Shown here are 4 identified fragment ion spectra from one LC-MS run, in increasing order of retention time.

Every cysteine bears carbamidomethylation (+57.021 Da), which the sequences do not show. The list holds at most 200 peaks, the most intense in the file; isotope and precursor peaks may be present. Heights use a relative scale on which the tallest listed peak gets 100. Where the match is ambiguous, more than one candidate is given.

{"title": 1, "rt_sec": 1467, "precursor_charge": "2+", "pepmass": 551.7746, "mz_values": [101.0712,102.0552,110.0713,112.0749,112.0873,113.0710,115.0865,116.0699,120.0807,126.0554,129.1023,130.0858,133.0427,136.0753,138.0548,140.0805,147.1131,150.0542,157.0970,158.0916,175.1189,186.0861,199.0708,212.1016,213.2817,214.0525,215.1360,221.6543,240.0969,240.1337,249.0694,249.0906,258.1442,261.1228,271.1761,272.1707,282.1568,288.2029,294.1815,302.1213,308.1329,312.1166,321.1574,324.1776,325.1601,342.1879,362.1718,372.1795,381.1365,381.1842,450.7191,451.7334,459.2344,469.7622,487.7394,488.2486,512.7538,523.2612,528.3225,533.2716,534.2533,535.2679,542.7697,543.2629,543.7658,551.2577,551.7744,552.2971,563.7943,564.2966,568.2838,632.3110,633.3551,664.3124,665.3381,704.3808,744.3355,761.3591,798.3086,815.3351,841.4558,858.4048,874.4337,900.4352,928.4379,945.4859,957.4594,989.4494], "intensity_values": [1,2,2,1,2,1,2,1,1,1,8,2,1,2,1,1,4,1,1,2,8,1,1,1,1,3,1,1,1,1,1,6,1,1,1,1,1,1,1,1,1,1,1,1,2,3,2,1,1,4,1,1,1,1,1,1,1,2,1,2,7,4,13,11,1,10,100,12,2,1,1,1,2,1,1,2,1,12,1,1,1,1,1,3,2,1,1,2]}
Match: QGRPESCLR
Assignment confidence: 99%
Next best: n/a
Calculated mass: 1101.5349 Da; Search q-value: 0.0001; From protein: Solute carrier family 22 member 6 (Slc22a6, Q8VC69); Precursor neutral mass: 1101.535 Da; Order not shown by the fragments: S6-C7
Ions assigned:
m/z 101.07: a1
m/z 102.06: imm E
m/z 112.09: imm R-NH3
m/z 133.04: imm C(cam)
m/z 158.09: a2
m/z 175.12: y1
m/z 186.09: b2
m/z 271.18: y2-NH3
m/z 288.20: y2
m/z 324.18: b3-H2O
m/z 325.16: b3-NH3
m/z 342.19: b3
m/z 372.18: y6-H2O²⁺
m/z 381.18: y6²⁺
m/z 450.72: y7-NH3²⁺
m/z 459.23: y7²⁺
m/z 487.74: y8²⁺
m/z 535.27: y4
m/z 542.77: prec-H2O²⁺
m/z 543.26: prec-NH3²⁺
m/z 543.77: prec-NH3²⁺ iso1
m/z 551.77: prec²⁺
m/z 568.28: b5
m/z 664.31: y5
m/z 744.34: y6-NH3
m/z 761.36: y6
m/z 798.31: b7-NH3
m/z 815.34: b7
m/z 900.44: y7-NH3
m/z 928.44: b8
m/z 957.46: y8-NH3

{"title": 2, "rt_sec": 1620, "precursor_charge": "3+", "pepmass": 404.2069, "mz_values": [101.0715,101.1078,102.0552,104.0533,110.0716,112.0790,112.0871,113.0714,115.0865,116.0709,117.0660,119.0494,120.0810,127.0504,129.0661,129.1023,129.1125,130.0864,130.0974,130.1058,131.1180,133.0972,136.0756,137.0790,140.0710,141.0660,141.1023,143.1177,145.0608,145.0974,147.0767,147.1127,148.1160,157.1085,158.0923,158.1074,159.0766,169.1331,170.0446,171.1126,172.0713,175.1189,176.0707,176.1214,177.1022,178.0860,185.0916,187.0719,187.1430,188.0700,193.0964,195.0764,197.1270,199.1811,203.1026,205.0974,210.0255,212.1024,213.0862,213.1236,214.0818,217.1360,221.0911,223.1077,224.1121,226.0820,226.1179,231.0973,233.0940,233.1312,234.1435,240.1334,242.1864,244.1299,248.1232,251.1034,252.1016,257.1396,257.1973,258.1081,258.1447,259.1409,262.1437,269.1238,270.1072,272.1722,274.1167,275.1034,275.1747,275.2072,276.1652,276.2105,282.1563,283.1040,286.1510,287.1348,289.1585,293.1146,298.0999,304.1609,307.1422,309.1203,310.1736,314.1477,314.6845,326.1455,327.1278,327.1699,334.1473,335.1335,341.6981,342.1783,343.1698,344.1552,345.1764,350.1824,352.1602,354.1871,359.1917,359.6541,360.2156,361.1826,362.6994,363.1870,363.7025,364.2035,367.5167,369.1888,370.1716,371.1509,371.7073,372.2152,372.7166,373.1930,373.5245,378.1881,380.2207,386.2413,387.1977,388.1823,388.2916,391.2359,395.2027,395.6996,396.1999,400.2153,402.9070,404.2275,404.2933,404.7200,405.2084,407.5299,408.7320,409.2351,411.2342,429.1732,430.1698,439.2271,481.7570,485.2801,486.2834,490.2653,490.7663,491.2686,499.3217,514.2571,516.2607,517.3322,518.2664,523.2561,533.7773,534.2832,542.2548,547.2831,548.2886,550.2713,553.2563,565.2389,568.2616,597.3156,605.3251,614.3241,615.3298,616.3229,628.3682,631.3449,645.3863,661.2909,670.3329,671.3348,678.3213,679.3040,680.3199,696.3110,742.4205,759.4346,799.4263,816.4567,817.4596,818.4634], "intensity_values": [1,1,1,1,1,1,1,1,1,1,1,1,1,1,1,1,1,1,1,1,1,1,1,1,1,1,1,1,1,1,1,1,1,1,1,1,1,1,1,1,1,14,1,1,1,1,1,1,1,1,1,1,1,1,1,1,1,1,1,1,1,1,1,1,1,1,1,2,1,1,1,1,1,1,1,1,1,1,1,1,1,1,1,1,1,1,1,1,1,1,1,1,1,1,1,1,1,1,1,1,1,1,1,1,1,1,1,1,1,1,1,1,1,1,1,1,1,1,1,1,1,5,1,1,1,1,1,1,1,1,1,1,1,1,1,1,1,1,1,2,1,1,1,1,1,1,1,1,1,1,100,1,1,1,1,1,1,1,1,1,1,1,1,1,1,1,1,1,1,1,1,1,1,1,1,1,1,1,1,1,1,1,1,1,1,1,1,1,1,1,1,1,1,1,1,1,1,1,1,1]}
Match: GSSYGNQELKK
Assignment confidence: 90%
Next best: n/a
Calculated mass: 1209.5990 Da; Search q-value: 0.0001; From protein: 1-acyl-sn-glycerol-3-phosphate acyltransferase gamma (Agpat3, Q9D517); Precursor neutral mass: 1209.599 Da; Order not shown by the fragments: G1-S2
Ions assigned:
m/z 101.07: imm Q
m/z 101.11: imm K
m/z 102.06: imm E
m/z 117.07: a2
m/z 127.05: b2-H2O
m/z 129.10: y1-H2O
m/z 130.09: y1-NH3
m/z 136.08: imm Y
m/z 137.08: imm Y iso1
m/z 145.06: b2
m/z 147.11: y1
m/z 148.12: y1 iso1
m/z 214.08: b3-H2O
m/z 257.20: y2-H2O
m/z 275.21: y2
m/z 276.21: y2 iso1
m/z 314.68: y5-NH3²⁺
m/z 371.71: y6-NH3²⁺
m/z 380.22: y6²⁺
m/z 388.29: y3
m/z 400.22: y7-NH3²⁺
m/z 408.73: y7²⁺
m/z 409.24: y7²⁺ iso1
m/z 490.27: y8²⁺
m/z 490.77: y8²⁺ iso1
m/z 491.27: y8²⁺ iso2
m/z 499.32: y4-H2O
m/z 517.33: y4
m/z 533.78: y9²⁺
m/z 534.28: y9²⁺ iso1
m/z 628.37: y5-NH3
m/z 645.39: y5
m/z 759.43: y6
m/z 799.43: y7-NH3
m/z 816.46: y7
m/z 817.46: y7 iso1
m/z 818.46: y7 iso2

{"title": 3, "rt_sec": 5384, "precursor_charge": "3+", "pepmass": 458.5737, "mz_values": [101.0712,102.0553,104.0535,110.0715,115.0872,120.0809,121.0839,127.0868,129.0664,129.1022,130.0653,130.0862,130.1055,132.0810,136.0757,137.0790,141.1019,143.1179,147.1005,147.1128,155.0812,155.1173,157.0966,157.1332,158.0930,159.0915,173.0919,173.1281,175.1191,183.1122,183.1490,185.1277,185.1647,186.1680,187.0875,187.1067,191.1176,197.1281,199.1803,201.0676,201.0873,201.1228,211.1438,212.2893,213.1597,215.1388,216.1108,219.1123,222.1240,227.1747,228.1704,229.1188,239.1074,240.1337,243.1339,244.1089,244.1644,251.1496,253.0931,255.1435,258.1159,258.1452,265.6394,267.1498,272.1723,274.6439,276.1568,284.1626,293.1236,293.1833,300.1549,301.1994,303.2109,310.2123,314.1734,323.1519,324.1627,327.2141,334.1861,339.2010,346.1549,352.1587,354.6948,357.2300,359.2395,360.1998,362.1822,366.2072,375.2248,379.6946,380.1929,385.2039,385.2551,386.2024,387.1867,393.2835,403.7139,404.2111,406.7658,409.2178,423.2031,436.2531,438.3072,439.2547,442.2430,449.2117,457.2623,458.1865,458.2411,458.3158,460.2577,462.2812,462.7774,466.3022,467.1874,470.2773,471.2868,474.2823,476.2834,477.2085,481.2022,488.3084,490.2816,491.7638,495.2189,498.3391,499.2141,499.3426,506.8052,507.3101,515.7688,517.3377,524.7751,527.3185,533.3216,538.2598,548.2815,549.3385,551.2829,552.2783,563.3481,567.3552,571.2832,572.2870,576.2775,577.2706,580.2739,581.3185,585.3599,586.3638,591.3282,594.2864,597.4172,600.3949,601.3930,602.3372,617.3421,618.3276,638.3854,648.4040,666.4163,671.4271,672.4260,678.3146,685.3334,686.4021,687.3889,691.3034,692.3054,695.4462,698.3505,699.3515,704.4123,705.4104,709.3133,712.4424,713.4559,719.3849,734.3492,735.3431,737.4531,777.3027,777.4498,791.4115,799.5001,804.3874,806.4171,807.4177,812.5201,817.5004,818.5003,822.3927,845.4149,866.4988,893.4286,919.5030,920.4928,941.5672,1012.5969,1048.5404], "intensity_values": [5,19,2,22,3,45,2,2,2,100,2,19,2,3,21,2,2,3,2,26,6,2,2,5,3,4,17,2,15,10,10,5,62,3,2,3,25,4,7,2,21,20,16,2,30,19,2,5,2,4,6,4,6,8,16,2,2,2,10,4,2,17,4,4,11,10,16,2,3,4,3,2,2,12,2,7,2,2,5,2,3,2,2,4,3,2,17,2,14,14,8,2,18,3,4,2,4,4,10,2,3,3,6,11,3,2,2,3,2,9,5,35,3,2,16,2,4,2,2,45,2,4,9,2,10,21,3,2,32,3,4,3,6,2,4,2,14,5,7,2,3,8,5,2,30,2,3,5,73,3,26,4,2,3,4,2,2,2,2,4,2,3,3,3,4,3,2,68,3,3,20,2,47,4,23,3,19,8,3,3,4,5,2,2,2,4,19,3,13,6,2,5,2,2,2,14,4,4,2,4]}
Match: GPSEGAYDVILPR
Assignment confidence: 90%
Next best: n/a
Calculated mass: 1372.6987 Da; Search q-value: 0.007; From protein: G-protein coupled receptor family C group 5 member C (Gprc5c, Q8K3J9); Precursor neutral mass: 1372.699 Da; Order not shown by the fragments: G1-P2, S3-A6, Y7-D8
Ions assigned:
m/z 102.06: imm E
m/z 127.09: a2
m/z 136.08: imm Y
m/z 137.08: imm Y iso1
m/z 155.08: b2
m/z 158.09: y1-NH3
m/z 175.12: y1
m/z 255.14: y2-NH3
m/z 272.17: y2
m/z 385.26: y3
m/z 481.20: b6-H2O
m/z 498.34: y4
m/z 499.21: b6
m/z 499.34: y4 iso1
m/z 777.30: b8
Probable second peptide in the scan: ELHDVDLAEVKPLVEK, 4+, precursor 459.25. Ions: y1 147.11, b2 243.13, y2 276.16, y3 375.22, b3 380.19, y4 488.31, b4 495.22, y5 585.36, b5 594.29, b6 709.31, y6 713.46, y7 812.52, b7 822.39, b8 893.43, y8 941.57, y9 1012.60

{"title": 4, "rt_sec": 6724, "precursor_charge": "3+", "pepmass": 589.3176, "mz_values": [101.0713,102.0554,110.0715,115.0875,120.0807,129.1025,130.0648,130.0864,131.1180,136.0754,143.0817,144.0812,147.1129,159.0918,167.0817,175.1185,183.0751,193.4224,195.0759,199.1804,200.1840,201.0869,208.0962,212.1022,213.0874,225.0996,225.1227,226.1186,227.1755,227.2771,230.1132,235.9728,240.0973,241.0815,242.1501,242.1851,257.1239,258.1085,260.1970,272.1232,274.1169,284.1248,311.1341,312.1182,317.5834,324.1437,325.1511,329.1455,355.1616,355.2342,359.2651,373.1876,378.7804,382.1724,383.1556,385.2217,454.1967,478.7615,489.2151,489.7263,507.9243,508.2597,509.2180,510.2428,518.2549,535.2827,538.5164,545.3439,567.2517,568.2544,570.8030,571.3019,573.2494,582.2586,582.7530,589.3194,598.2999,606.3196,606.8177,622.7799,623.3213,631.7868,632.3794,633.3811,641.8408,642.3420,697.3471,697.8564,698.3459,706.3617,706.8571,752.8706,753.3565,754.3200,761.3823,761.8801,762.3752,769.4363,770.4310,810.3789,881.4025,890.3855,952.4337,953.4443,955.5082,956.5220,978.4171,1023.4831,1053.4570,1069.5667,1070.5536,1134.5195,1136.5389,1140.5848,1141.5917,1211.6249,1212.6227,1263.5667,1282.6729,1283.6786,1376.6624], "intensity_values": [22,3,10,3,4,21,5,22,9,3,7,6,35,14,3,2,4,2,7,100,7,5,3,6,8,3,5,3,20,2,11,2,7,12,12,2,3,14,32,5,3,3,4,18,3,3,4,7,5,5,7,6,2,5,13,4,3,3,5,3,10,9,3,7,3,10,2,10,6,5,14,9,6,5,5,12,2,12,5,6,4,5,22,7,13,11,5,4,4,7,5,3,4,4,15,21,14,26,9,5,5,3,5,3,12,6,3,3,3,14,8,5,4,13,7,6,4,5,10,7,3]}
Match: LLQEAAANWHSWVIK
Assignment confidence: 99%
Next best: n/a
Calculated mass: 1764.9311 Da; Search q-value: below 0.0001; From protein: V-type proton ATPase 116 kDa subunit a 4 (Atp6v0a4, Q920R6); Precursor neutral mass: 1764.931 Da; Order not shown by the fragments: none
Ions assigned:
m/z 101.07: imm Q
m/z 102.06: imm E
m/z 110.07: imm H
m/z 115.09: internal-AA-CO
m/z 129.10: y1-H2O
m/z 130.09: y1-NH3
m/z 143.08: internal-AA
m/z 147.11: y1
m/z 159.09: imm W
m/z 183.08: internal-EA-H2O
m/z 199.18: a2
m/z 200.18: a2 iso1
m/z 201.09: internal-EA
m/z 225.10: internal-HS
m/z 227.18: b2
m/z 230.11: internal-QE-CO
m/z 240.10: internal-QE-H2O
m/z 242.15: internal-LQ
m/z 242.19: y2-H2O
m/z 257.12: internal-AAN
m/z 258.11: internal-QE
m/z 260.20: y2
m/z 272.12: internal-EAA
m/z 274.12: internal-SW
m/z 311.13: internal-QEA-H2O
m/z 324.14: internal-WH
m/z 329.15: internal-QEA
m/z 355.23: b3
m/z 359.27: y3
m/z 373.19: internal-SWV
m/z 385.22: y6²⁺
m/z 510.24: internal-HSWV
m/z 535.28: y8²⁺
m/z 545.34: y4
m/z 570.80: y9²⁺
m/z 571.30: y9²⁺ iso1
m/z 589.32: prec³⁺
m/z 606.32: y10²⁺
m/z 606.82: y10²⁺ iso1
m/z 632.38: y5
m/z 633.38: y5 iso1
m/z 641.84: y11²⁺
m/z 642.34: y11²⁺ iso1
m/z 697.35: y12-H2O²⁺
m/z 706.36: y12²⁺
m/z 706.86: y12²⁺ iso1
m/z 761.38: y13-H2O²⁺
m/z 761.88: y13-NH3²⁺
m/z 762.38: y13-NH3²⁺ iso1
m/z 769.44: y6
m/z 955.51: y7
m/z 1069.57: y8
m/z 1140.58: y9
m/z 1141.59: y9 iso1
m/z 1211.62: y10
m/z 1212.62: y10 iso1
m/z 1282.67: y11
m/z 1283.68: y11 iso1

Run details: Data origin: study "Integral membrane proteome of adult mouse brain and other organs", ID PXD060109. The sample under study is from Mus musculus. Experimental condition: genotype: wild type; material: kidney; extract: integral membrane fraction (carbonate-extracted); time: adult. Proteins were cut into peptides with trypsin.